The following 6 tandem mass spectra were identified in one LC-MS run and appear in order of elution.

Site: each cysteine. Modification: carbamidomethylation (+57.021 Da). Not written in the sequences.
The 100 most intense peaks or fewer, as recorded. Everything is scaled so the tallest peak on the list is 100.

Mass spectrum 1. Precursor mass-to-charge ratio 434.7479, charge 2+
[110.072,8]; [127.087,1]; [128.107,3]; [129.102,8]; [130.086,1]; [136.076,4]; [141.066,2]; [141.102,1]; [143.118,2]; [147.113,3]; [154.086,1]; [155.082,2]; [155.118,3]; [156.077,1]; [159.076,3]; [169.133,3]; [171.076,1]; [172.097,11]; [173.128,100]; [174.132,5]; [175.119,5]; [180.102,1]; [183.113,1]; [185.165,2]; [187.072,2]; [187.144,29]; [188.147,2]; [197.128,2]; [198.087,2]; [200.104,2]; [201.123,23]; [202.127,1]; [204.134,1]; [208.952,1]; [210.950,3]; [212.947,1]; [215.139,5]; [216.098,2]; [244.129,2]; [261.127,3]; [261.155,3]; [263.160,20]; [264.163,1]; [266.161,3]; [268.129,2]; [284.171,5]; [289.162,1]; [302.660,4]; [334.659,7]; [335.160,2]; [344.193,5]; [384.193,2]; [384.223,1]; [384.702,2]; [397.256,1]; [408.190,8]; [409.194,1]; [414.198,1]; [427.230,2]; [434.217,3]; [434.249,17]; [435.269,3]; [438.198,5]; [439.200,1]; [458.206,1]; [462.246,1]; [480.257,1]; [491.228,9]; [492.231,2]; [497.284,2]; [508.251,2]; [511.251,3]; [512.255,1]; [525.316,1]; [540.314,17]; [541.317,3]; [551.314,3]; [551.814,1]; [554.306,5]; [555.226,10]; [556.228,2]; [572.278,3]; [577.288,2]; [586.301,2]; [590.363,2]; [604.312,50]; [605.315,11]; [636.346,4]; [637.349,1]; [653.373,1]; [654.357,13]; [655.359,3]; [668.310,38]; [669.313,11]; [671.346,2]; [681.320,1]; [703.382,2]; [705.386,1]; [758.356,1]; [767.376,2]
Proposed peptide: TIEQLHK
P(correct): 99%
Intensity explained: 19% | Cleavages seen: 6 of 6 | Species: Phaffia rhodozyma
Assigned peaks: immonium H at 110.072; y1-H2O at 129.102; y1-NH3 at 130.086; y1 at 147.113; a2 at 187.144; a2 isotope at 188.147; b2-H2O at 197.128; b2 at 215.139; y4++ at 263.160; y2-H2O at 266.161; y2 at 284.171; y6++ at 384.223; y3 at 397.256; y4 at 525.316; y5-H2O at 636.346; y5-H2O isotope at 637.349; y5 at 654.357; y5 isotope at 655.359
Probably co-isolated: TVLM[+15.9949]M[+15.9949]GGK, 2+, precursor 434.72. Ions: b2 at 201.123; y2 at 204.134; y3 at 261.155; y4 at 408.190; y5 at 555.226; y6 at 668.310; y7 at 767.376

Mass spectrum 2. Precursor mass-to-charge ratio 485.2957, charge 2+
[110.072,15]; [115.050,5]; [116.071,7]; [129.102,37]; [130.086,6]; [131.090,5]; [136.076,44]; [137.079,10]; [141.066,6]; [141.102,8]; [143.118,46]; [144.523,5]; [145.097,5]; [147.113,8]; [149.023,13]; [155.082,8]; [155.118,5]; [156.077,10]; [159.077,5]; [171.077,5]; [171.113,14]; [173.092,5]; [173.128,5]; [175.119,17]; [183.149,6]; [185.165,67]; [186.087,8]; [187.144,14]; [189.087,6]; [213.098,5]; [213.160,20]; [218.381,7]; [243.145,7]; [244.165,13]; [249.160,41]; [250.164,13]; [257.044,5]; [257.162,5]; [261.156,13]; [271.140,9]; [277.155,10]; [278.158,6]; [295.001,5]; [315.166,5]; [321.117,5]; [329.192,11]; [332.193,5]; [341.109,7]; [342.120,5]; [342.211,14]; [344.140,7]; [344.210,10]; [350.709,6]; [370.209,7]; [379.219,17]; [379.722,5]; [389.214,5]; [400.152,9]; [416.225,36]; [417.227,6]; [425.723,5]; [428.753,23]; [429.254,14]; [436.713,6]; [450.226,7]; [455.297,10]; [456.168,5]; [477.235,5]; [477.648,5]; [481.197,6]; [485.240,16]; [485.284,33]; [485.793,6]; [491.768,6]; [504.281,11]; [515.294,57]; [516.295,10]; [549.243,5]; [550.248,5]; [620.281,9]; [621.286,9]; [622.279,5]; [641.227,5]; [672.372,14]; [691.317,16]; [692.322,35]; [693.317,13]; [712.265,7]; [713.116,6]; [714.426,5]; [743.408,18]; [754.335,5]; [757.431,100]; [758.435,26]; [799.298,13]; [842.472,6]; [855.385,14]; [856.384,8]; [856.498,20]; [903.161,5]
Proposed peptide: IVK[+114.0429]VSGPR
P(correct): 99%
Intensity explained: 34% | Cleavages seen: 6 of 7 | Species: Phaffia rhodozyma
Assigned peaks: y1 at 175.119; a2 at 185.165; b2 at 213.160; y3 at 329.192; y6++ at 379.219; y6++ isotope at 379.722; y4 at 416.225; y4 isotope at 417.227; y7++ at 428.753; y7++ isotope at 429.254; b3 at 455.297; y5 at 515.294; y5 isotope at 516.295; y6 at 757.431; y6 isotope at 758.435; y7 at 856.498
Probably co-isolated: IYAACGAGGK, 2+, precursor 484.24. Ions: y1 at 147.113; y3 at 261.156; b2 at 277.155; y4 at 332.193; y5 at 389.214; y6 at 549.243; y7 at 620.281; y8 at 691.317

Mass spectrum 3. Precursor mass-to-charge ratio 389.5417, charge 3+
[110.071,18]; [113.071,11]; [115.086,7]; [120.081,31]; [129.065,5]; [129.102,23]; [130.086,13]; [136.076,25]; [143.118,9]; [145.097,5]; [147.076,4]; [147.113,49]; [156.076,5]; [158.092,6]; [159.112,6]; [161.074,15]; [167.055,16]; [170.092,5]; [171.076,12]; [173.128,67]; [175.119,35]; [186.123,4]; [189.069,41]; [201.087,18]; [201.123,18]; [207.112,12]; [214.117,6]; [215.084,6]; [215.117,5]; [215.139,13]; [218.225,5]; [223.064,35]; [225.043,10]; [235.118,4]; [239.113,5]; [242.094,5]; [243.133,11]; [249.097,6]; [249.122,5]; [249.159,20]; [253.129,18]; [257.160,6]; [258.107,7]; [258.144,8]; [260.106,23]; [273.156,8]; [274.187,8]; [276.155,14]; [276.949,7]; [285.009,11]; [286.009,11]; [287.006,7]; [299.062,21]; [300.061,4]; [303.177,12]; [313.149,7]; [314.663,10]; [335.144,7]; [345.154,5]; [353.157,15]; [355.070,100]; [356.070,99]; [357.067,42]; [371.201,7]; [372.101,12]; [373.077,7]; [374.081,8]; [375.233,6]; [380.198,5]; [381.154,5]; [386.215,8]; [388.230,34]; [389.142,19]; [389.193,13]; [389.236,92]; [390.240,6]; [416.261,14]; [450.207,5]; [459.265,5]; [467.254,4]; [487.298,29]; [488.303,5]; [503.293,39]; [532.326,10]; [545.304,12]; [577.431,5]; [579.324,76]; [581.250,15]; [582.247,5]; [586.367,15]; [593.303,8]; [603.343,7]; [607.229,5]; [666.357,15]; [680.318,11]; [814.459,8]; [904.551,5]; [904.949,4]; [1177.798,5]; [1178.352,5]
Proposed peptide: SQHPMVVNVR
P(correct): 90%
Intensity explained: 12% | Cleavages seen: 6 of 9 | Species: Phaffia rhodozyma
Assigned peaks: immonium H at 110.071; y1-NH3 at 158.092; y1 at 175.119; y2-NH3 at 257.160; y2 at 274.187; b3-H2O at 335.144; b3 at 353.157; y3-NH3 at 371.201; b4 at 450.207; y4 at 487.298; y4 isotope at 488.303; b5 at 581.250; y5 at 586.367; b6 at 680.318; y7 at 814.459

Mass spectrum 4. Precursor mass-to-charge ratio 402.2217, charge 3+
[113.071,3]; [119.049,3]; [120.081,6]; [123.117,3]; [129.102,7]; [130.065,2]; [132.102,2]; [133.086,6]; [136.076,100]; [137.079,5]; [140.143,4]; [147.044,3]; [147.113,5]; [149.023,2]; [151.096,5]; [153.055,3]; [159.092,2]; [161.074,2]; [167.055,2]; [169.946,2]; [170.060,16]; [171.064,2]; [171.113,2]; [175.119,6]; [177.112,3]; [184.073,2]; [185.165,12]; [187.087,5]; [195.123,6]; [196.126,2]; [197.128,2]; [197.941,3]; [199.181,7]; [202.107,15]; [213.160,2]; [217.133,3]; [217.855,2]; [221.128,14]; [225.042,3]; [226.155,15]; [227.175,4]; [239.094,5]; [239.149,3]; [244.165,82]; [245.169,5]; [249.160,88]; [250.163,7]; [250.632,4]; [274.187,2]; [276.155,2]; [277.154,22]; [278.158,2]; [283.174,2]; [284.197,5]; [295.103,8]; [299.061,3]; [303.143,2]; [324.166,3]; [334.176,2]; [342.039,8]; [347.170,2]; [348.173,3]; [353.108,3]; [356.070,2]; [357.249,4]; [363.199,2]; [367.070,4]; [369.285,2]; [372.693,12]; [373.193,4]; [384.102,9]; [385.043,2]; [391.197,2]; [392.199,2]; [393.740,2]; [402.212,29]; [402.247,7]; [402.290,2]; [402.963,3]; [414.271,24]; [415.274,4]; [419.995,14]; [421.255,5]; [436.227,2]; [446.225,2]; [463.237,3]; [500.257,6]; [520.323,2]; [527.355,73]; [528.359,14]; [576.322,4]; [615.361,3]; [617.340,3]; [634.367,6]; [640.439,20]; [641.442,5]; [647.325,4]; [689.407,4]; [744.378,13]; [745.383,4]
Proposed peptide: VITFPFHTSR
P(correct): 90%
Intensity explained: 9% | Cleavages seen: 7 of 9 | Species: Phaffia rhodozyma
Assigned peaks: immonium F at 120.081; y1 at 175.119; a2 at 185.165; b2 at 213.160; y4++ at 250.632; y5++ at 324.166; y3 at 363.199; y6++ at 372.693; y6++ isotope at 373.193; y7++ at 446.225; y4 at 500.257; y5 at 647.325; y6 at 744.378; y6 isotope at 745.383

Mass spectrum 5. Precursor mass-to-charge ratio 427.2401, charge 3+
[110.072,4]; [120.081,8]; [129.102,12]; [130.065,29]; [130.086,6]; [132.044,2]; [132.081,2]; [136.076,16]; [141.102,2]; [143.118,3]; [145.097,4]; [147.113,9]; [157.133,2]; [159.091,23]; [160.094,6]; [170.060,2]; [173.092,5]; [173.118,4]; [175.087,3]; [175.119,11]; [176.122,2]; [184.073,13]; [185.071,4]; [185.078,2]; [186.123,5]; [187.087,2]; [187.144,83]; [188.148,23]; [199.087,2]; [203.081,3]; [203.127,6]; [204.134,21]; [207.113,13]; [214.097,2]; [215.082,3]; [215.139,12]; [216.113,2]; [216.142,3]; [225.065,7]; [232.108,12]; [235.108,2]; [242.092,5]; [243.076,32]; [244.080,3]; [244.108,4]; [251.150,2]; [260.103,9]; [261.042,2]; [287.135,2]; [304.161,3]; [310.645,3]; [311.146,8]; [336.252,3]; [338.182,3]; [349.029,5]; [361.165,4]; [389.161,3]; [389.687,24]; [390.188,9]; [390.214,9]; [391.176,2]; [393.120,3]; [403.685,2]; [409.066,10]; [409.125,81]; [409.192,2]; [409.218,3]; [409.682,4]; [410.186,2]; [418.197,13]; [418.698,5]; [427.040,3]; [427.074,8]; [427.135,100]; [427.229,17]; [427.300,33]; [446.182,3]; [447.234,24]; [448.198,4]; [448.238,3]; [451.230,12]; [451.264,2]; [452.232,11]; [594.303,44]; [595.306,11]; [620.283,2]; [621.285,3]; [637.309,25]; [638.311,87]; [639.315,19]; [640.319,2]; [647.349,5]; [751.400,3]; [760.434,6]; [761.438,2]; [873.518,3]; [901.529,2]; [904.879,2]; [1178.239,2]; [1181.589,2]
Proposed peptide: AYTALISHLYK
P(correct): 90%
Intensity explained: 7% | Cleavages seen: 5 of 10 | Species: Phaffia rhodozyma
Assigned peaks: immonium H at 110.072; y1-H2O at 129.102; y1-NH3 at 130.086; immonium Y at 136.076; y1 at 147.113; a2 at 207.113; b2 at 235.108; y5 at 647.349; y6 at 760.434; y6 isotope at 761.438; y7 at 873.518

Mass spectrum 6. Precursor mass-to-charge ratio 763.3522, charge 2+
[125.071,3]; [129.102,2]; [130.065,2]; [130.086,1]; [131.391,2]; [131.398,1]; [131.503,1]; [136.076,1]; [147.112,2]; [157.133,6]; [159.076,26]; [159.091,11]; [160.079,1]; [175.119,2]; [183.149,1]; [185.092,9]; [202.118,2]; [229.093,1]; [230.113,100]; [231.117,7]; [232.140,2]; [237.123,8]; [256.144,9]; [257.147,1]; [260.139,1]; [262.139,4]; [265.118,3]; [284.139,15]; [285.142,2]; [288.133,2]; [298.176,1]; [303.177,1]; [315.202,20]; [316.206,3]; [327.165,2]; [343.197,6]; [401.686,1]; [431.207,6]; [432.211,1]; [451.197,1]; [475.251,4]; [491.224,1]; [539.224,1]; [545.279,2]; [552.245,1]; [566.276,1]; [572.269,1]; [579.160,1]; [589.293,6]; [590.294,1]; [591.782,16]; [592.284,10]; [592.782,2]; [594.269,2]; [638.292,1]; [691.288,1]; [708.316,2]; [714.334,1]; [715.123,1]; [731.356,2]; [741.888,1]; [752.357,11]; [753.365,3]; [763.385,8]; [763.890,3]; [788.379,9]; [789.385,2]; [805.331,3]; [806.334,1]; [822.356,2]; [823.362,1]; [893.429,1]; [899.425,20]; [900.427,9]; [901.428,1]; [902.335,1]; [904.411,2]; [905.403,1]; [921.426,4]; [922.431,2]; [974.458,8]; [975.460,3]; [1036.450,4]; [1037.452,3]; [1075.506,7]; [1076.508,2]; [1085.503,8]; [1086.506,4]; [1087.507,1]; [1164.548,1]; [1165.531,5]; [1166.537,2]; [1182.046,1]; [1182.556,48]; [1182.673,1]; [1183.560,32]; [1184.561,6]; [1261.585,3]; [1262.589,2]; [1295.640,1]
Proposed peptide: TYWTWGWNQQR
P(correct): 90%
Intensity explained: 13% | Cleavages seen: 8 of 10 | Species: Phaffia rhodozyma
Assigned peaks: immonium Y at 136.076; immonium W at 159.091; y1 at 175.119; a2 at 237.123; b2 at 265.118; y2 at 303.177; b3 at 451.197; y4 at 545.279; b4 at 552.245; y5-NH3 at 714.334; y5 at 731.356; y6 at 788.379; y6 isotope at 789.385; y7 at 974.458; y7 isotope at 975.460; y8 at 1075.506; y8 isotope at 1076.508; y9 at 1261.585; y9 isotope at 1262.589
Probably co-isolated: TGAIPWFYNNVDK, 2+, precursor 762.88. Ions: y1 at 147.112; b2 at 159.076; b3 at 230.113; y2 at 262.139; b4 at 343.197; y4 at 475.251; y5 at 589.293; y6 at 752.357; y7 at 899.425; y8 at 1085.503; b10 at 1164.548; y9 at 1182.556; y10 at 1295.640

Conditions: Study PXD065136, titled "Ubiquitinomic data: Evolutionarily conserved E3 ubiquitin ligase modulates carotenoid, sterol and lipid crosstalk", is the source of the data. Species sampled: Phaffia rhodozyma. The study asks how the E3 ubiquitin ligase PTR1 regulates carotenoid, sterol and lipid metabolism in the astaxanthin-producing yeast Xanthophyllomyces dendrorhous. Ubiquitinated peptides from wild-type strain CBS 6938 cells were compared with those from a PTR1-disrupted mutant. Sample conditions: strain: CBS 6938; material: cells; time: 12 h culture; extract: K-ε-GG ubiquitin remnant peptide enrichment. Protease: trypsin. Instrument and fragmentation method: Q Exactive HF-X, HCD.